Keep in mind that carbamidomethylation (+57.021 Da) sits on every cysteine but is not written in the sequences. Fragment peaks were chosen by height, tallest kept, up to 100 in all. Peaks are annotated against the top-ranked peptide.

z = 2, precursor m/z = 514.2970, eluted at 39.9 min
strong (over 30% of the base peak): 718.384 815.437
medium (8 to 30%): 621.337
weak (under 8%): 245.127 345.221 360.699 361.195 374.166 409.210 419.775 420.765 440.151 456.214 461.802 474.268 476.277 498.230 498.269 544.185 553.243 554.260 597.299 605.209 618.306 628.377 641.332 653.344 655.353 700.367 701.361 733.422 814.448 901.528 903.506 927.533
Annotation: 345.221 -> y3 +IGR, 474.268 -> y4 +E, 621.337 -> y5 +F, 718.384 -> y6 +P, 815.437 -> y7 +P, 700.367 -> y6-H2O, 701.361 -> y6-NH3, 245.127 -> internal-PF, 374.166 -> internal-PFE
First choice: VLPPFEIGR
ID confidence: 99%
Chemical formula: C49H78N12O12
Calculated mass: 1026.5862 Da
Precursor error: -6.6 ppm
Source protein: Transcription termination/antitermination protein NusA (nusA, A0A0H3C3M7)
Protein's organism: Caulobacter vibrioides
Stretches of unproven order: V1-L2, I7-R9

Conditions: Organism of origin: Caulobacter vibrioides NA1000. Experimental condition: strain: NA1000; medium: PYE. Proteins were digested with trypsin. The data come from timsTOF Pro.